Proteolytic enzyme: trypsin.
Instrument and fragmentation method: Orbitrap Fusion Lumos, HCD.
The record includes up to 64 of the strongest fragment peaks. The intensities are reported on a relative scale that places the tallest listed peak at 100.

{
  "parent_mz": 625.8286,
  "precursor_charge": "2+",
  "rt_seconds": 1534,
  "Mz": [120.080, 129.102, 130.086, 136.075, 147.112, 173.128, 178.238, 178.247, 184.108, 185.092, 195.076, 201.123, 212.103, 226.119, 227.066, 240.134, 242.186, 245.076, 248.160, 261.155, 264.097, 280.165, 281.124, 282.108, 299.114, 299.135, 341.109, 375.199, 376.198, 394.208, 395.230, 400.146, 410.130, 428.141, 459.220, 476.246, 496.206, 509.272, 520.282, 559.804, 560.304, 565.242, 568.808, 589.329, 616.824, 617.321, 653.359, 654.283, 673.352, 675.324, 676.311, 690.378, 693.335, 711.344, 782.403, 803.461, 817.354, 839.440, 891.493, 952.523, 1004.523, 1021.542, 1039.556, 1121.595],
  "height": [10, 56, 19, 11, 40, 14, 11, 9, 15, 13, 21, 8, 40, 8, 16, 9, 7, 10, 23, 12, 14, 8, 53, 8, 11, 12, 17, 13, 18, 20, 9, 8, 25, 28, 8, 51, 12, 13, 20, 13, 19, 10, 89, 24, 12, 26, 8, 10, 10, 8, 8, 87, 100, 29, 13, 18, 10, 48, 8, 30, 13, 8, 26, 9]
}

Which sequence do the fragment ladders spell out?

The precursor, m/z 625.8286 with charge state 2+, has neutral mass 1249.643 Da.

y ions in order from the C-terminus, measured from water plus a proton (19.018):
y1 147.112: +128.094 = K
y2 248.160: +101.048 = T
y3 395.230: +147.070 = F
y4 509.272: +114.042 = N
y ion 711.344: +202.072 = maybe A + M, or D + S; order not shown
y ion 839.440: +128.096 = K
y ion 952.523: +113.083 = L/I
y ion 1039.556: +87.033 = S
Going from the last y ion to the whole peptide (MH+): 211.09 = maybe N + P; order not shown

The b ladder begins at 1.007 (a proton) and is read from the N-terminus:
b2 212.103: +211.096 = maybe N + P; order not shown
b3 299.135: +87.032 = S

These singly charged ions give only part of the sequence: [211.096 Da]SLK[202.072 Da]NFTK. Each L may be isoleucine.

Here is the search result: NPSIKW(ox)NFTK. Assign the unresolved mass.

Gap 211.096 -> NP (211.096)
Gap 202.072 -> W(ox) (202.074)
Peptide mass: 1249.646 Da (calculated).

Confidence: 0.90
What each peak is: 147.112 = y1 | 248.160 = y2 | 395.230 = y3 | 509.272 = y4 | 711.344 = y5 | 839.440 = y6 | 952.523 = y7 | 1039.556 = y8 | 520.282 = y8^2 | 568.808 = y9^2 | 212.103 = b2 | 299.135 = b3 | 129.102 = y1-H2O | 130.086 = y1-NH3 | 693.335 = y5-H2O | 1021.542 = y8-H2O | 559.804 = y9-H2O^2 | 195.076 = b2-NH3 | 281.124 = b3-H2O | 282.108 = b3-NH3 | 394.208 = b4-H2O | 184.108 = a2 | 616.824 = p-H2O^2 | 617.321 = p-NH3^2 | 173.128 = internal SI-CO | 185.092 = internal PS | 201.123 = internal SI | 242.186 = internal IK | 565.242 = internal W(ox)NFT | 120.080 = Imm-F